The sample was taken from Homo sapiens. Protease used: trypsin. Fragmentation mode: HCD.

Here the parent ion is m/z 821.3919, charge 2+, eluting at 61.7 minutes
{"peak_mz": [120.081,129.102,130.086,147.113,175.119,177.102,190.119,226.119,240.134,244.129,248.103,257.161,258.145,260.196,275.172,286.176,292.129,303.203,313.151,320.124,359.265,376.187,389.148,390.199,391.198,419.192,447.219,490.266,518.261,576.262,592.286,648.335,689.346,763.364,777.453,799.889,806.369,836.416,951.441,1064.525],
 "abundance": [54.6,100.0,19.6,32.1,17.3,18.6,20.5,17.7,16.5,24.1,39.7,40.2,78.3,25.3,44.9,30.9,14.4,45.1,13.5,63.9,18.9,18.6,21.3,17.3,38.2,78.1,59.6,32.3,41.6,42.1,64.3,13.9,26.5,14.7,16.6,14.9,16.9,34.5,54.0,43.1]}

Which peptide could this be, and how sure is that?
[Carbamyl]-GFSDKLDFLEGDQK 99%

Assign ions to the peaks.
m/z 120.081: imm. F
m/z 129.102: y1-18
m/z 130.086: y1-17
m/z 147.113: y1
m/z 244.129: int. DK
m/z 248.103: b2
m/z 257.161: y2-18
m/z 258.145: y2-17
m/z 275.172: y2
m/z 376.187: int. LDF
m/z 390.199: y3
m/z 447.219: y4
m/z 576.262: y5
m/z 689.346: y6
m/z 806.369: b7
m/z 836.416: y7
m/z 951.441: y8
m/z 1064.525: y9

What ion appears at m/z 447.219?
m/z 447.219 is due to y4, that is, the last 4 residues (GDQK), charge 1+.